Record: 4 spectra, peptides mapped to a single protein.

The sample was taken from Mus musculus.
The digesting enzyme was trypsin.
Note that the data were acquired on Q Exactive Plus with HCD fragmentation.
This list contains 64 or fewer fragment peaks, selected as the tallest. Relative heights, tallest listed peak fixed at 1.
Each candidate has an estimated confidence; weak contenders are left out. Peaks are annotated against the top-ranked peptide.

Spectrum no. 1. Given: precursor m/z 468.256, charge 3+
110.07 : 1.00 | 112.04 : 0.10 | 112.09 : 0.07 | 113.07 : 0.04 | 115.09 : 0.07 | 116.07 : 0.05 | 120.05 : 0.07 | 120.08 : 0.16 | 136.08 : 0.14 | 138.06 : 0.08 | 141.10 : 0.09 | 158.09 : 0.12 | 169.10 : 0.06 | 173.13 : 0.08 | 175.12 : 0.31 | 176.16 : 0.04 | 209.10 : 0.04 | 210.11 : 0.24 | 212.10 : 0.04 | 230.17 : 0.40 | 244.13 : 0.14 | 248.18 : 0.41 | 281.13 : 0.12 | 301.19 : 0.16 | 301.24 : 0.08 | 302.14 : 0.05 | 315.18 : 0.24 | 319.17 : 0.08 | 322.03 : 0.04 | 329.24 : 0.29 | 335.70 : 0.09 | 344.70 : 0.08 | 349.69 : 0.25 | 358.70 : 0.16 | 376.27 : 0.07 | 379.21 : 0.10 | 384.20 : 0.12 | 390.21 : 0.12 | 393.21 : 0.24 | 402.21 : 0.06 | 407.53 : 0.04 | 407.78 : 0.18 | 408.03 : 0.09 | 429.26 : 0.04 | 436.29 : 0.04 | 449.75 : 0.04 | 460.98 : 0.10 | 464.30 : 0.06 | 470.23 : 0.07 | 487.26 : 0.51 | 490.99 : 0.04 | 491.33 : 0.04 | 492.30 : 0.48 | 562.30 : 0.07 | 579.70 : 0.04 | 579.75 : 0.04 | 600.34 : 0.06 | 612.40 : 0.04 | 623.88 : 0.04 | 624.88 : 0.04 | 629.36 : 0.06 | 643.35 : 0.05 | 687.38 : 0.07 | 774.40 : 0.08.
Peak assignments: H immonium 110.07, y5 487.26, b2 492.30, intact tag 230.17, y1 175.12, b1 329.24, b4-H2O++ 349.69, b3++ 315.18, b5-H2O++ 393.21, b4++ 358.70, y5++ 244.13, Y immonium 136.08, y4 390.21, y1-NH3 158.09, internal PA-CO 141.10, y3 319.17, y8 774.40, a1 301.24, y5-NH3 470.23, y7 687.38, R-NH3 immonium 112.09, b3 629.36, y6 600.34, b5++ 402.21, a2 464.30, internal PA 169.10, y3-NH3 302.14, b6-H2O++ 449.75
Best hit: (tmt)-VYHSSLPASGR [confident]

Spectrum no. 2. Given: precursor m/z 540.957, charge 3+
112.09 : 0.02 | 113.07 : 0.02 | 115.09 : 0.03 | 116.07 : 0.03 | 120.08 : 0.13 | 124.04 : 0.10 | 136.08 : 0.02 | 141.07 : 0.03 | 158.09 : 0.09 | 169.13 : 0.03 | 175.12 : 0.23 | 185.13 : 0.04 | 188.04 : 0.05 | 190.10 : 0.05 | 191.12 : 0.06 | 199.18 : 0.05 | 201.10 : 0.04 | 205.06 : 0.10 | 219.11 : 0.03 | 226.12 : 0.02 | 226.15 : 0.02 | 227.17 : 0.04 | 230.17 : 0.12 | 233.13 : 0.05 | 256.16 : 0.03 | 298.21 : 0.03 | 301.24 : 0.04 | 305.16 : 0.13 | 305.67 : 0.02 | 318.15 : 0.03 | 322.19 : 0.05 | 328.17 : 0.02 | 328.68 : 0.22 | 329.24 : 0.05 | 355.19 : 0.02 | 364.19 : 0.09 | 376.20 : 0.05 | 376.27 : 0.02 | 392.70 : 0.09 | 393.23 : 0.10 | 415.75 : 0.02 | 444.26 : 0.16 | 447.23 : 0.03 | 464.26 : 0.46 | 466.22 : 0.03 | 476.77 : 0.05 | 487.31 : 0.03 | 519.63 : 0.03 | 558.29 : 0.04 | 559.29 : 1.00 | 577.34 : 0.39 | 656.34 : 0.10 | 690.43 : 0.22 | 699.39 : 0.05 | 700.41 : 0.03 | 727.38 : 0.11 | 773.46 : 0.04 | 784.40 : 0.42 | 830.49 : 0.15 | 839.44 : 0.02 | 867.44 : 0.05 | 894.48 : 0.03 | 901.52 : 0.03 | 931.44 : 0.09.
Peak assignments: b3 559.29, y4 464.26, b6 784.40, y5 577.34, y1 175.12, y6 690.43, b2 444.26, y8-CH4SO 830.49, y2-NH3 305.16, F immonium 120.08, intact tag 230.17, b5 727.38, b4 656.34, y3 393.23, internal GM(ox) 205.06, b7 931.44, y1-NH3 158.09, internal AF-CO 191.12, a5 699.39, y3-NH3 376.20, b1 329.24, internal LL-CO 199.18, b7-CH4SO 867.44, y2 322.19, y7-CH4SO 773.46, a1 301.24, internal LL 227.17, internal LA 185.13, internal LAA 256.16, internal AF 219.11, parent-CH4SO+++ 519.63, y9-CH4SO 901.52, internal GM(ox)L 318.15, y4-NH3 447.23, y8 894.48, internal LLA 298.21, internal PAG 226.12, R-NH3 immonium 112.09
Best hit: (tmt)-VDDPAGM(ox)LLAAFR [confident]

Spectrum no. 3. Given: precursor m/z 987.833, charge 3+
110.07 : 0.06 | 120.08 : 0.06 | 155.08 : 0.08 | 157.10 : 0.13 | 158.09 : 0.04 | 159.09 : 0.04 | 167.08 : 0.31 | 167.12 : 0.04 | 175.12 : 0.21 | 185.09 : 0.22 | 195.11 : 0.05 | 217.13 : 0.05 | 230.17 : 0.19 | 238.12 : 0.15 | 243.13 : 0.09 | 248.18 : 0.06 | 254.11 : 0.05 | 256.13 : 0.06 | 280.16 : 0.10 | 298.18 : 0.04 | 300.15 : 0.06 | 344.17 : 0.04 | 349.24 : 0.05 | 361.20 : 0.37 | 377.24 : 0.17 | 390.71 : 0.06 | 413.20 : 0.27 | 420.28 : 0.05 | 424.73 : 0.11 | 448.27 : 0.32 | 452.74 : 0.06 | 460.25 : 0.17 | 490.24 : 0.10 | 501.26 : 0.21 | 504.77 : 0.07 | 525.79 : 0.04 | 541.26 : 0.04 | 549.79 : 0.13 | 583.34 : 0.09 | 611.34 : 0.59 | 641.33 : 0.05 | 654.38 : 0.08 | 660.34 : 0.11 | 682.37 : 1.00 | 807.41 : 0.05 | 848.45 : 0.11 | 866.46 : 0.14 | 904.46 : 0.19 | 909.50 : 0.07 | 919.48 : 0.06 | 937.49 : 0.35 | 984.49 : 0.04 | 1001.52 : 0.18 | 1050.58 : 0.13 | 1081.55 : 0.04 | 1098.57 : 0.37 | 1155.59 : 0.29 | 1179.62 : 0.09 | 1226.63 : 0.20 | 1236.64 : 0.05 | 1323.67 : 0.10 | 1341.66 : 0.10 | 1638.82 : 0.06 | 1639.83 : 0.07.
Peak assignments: b4 682.37, b3 611.34, y9 1098.57, y2 361.20, b7 937.49, b2 448.27, internal PS-H2O 167.08, y10 1155.59, internal PSLD 413.20, internal PS 185.09, y8++ 501.26, y1 175.12, y11 1226.63, intact tag 230.17, y7 904.46, y8 1001.52, b1 377.24, internal APS-H2O 238.12, b6 866.46, b8 1050.58, y9++ 549.79, internal PS-CO 157.10, y5 660.34, b6-H2O 848.45, b11 1323.67, y12 1341.66, y3 490.24, internal PSL-H2O 280.16, b9 1179.62, a3 583.34, internal LE 243.13, internal GP 155.08, a4 654.38, y15 M+1 1639.83, a7 909.50, internal APS 256.13, y15 1638.82, F immonium 120.08, internal LEG 300.15, y7++ 452.74, b7-H2O 919.48, internal PP 195.11, a2 420.28, b10 1236.64, y6 807.41, a1 349.24, internal PPFGLE 641.33, W immonium 159.09, internal PSLDAG 541.26, y2-NH3 344.17, internal PP-CO 167.12, y8-NH3 984.49, y1-NH3 158.09, y9-NH3 1081.55, internal PSL 298.18
Best hit: (tmt)-FAYAPSALEGSPSLDAGPPPFGLEWR [confident]

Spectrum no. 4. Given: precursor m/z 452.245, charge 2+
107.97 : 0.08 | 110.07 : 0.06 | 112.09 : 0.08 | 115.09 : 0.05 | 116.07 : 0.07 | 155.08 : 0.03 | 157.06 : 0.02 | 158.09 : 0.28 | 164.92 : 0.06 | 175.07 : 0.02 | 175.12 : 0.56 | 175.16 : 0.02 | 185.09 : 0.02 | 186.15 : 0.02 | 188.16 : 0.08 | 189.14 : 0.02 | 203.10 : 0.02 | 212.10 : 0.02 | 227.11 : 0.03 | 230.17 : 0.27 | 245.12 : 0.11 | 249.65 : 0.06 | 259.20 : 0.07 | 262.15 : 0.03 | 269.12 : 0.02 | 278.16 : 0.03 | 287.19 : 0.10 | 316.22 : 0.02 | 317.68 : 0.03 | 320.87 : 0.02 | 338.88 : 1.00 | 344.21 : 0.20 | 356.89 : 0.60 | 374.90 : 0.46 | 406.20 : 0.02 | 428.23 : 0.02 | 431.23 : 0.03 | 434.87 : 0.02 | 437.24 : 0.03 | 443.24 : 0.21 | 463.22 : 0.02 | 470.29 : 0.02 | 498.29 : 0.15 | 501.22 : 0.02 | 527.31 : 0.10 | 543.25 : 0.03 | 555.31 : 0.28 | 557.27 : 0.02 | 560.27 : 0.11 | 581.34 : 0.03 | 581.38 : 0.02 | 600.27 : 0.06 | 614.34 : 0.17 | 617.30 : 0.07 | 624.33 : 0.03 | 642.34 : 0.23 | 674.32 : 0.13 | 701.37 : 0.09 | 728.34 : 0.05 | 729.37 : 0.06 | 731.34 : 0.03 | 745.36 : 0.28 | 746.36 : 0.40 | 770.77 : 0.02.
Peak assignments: y1 175.12, y1-NH3 158.09, b5 555.31, intact tag 230.17, b6 642.34, parent-H2O++ 443.24, b2 344.21, a6 614.34, b4 498.29, y2-NH3 245.12, y6 560.27, a5 527.31, b1 287.19, a7 701.37, R-NH3 immonium 112.09, y7 617.30, a1 259.20, y7-NH3 600.27, b7 729.37, b6-H2O 624.33, y2 262.15, y6-NH3 543.25, a2 316.22, y4 406.20, a4 470.29, internal GPG 212.10, y5 463.22, internal GPGG 269.12
Best hit: (tmt)-GGPGGSSR [confident]

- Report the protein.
  Tapasin (Tapbp, Q9R233).

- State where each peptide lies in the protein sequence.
  VDDPAGMLLAAFR (71-83), FAYAPSALEGSPSLDAGPPPFGLEWR (185-210), GGPGGSSR (337-344), VYHSSLPASGR (387-397).

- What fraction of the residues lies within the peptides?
  58 of 465 residues, which is 12%.